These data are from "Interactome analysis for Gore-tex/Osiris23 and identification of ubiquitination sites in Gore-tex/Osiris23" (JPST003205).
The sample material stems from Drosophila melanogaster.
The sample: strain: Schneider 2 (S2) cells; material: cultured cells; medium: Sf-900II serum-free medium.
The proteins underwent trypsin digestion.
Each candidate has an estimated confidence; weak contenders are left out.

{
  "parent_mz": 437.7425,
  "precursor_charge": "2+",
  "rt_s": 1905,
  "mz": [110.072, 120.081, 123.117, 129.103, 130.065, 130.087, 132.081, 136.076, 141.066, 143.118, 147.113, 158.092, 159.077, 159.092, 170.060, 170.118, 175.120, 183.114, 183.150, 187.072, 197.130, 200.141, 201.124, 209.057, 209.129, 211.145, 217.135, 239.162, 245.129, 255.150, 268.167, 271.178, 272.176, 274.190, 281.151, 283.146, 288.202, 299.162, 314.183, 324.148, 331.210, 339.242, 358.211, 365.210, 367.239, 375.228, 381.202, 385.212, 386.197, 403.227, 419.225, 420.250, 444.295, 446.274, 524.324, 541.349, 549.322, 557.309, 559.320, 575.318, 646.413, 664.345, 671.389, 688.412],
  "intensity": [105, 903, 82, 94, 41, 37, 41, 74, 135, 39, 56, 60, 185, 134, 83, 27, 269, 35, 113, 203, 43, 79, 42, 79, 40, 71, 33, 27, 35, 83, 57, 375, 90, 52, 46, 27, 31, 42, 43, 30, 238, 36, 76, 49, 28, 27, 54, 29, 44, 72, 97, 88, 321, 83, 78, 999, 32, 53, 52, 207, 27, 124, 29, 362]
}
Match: GEFPLGVR, probability 99%
Modified residues: none; Molecular formula: C40H63N11O11; Mass error: -0.5 ppm; Share of listed intensity explained: 62%; Bond coverage: 6 of 7; From protein: Ribosomal RNA processing protein 1 homolog (Nnp-1, Q9VJZ7); Location: 361-368; Species: Drosophila melanogaster; Neutral mass: 873.470 Da; Order not fixed by the main ion series: G1-E2
What each peak is:
* 120.081 = imm. F
* 158.092 = y1-NH3
* 159.077 = a2
* 175.120 = y1
* 183.150 = int. PL-CO
* 187.072 = b2
* 211.145 = int. PL
* 217.135 = int. FP-CO
* 245.129 = int. FP
* 268.167 = int. PLG
* 271.178 = y5++
* 274.190 = y2
* 314.183 = y3-NH3
* 331.210 = y3
* 358.211 = int. FPL
* 444.295 = y4
* 524.324 = y5-NH3
* 541.349 = y5
* 671.389 = y6-NH3
* 688.412 = y6